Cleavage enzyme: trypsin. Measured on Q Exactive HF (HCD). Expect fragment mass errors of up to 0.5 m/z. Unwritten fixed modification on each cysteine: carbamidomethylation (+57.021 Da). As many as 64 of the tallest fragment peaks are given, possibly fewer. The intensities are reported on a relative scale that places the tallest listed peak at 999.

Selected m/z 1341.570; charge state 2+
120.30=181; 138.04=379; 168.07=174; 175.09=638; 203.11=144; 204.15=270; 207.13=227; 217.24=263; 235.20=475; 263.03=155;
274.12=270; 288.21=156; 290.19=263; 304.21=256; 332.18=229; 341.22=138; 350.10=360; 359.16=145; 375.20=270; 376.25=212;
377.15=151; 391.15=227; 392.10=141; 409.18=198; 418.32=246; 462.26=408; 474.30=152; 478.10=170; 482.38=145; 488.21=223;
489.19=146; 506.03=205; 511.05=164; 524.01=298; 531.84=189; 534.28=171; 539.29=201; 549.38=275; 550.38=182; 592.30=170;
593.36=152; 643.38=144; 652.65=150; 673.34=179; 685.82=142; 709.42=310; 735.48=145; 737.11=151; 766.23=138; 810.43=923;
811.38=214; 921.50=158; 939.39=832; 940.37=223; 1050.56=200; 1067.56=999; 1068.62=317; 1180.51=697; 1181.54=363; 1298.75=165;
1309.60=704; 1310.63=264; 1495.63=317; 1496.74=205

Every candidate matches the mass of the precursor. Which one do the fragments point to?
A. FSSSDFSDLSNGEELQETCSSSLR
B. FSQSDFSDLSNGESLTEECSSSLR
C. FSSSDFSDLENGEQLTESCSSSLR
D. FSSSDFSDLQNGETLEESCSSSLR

A

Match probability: 0.99
Peak annotations:
175.09,y1
288.21,y2
375.20,y3
462.26,y4
549.38,y5
709.42,y6
810.43,y7
939.39,y8
1067.56,y9
1180.51,y10
1309.60,y11
1495.63,y13
235.20,b2
409.18,b4
921.50,y8-18
217.24,b2-18
304.21,b3-18
391.15,b4-18
207.13,a2
811.38,y7+i
940.37,y8+i
1068.62,y9+i
1181.54,y10+i
1310.63,y11+i
1496.74,y13+i